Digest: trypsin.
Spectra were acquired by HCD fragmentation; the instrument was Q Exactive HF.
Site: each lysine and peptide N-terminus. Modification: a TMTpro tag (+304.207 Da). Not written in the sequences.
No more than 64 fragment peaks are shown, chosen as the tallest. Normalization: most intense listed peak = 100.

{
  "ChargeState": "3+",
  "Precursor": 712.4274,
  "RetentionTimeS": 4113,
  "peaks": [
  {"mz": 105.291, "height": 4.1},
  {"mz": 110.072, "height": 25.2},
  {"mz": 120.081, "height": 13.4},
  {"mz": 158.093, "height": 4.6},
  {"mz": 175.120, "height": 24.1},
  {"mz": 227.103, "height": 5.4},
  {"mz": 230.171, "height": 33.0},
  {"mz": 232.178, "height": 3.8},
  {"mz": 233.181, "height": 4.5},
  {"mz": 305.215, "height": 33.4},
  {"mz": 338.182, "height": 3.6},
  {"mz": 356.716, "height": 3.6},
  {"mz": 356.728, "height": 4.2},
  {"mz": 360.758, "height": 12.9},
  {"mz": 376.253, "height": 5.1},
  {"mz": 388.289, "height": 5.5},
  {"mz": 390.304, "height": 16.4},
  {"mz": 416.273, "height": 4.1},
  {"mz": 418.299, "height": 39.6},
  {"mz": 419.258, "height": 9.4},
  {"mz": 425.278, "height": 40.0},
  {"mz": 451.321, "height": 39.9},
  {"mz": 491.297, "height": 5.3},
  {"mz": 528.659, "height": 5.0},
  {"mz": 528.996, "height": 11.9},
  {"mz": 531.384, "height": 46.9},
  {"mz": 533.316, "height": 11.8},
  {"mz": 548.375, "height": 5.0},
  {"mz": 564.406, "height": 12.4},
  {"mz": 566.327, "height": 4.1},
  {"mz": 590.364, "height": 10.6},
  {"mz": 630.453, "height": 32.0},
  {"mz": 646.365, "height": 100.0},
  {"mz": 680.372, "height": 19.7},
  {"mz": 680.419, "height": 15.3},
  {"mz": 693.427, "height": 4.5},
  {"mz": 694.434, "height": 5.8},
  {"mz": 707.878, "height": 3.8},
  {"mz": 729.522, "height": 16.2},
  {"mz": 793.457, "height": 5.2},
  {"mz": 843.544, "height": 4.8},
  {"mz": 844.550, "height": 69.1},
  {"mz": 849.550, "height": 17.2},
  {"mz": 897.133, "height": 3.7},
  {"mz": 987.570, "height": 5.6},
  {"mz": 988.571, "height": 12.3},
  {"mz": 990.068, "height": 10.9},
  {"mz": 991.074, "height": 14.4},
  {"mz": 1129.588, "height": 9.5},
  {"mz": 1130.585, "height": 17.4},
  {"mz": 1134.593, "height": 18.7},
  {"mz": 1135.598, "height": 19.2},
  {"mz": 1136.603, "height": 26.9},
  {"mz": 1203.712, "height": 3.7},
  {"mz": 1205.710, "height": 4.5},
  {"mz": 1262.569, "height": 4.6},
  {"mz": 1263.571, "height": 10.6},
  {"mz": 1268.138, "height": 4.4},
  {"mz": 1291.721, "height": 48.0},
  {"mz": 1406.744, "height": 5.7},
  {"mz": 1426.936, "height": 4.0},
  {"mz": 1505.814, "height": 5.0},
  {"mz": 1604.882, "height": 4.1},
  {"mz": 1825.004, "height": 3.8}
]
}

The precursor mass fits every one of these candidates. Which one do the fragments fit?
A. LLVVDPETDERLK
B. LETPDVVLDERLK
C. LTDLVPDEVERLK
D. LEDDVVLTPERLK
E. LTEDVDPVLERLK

Select A (LLVVDPETDERLK). How many b and y ions does each candidate match? 16 for A, 6 for B, 6 for C, 6 for D and 6 for E.

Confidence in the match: 99%
Fragment annotation: {"int. PE": 227.103, "whole tag": 305.215, "y3++": 360.758, "a1+": 390.304, "y4-H2O++": 416.273, "b1+": 418.299, "y4++": 425.278, "y1+": 451.321, "b2+": 531.384, "y6++": 533.316, "y2+": 564.406, "b3+": 630.453, "y8++": 646.365, "b4+": 729.522, "b5+": 844.550, "y4+": 849.550, "y8+": 1291.721, "y9+": 1406.744, "y10+": 1505.814, "y11+": 1604.882}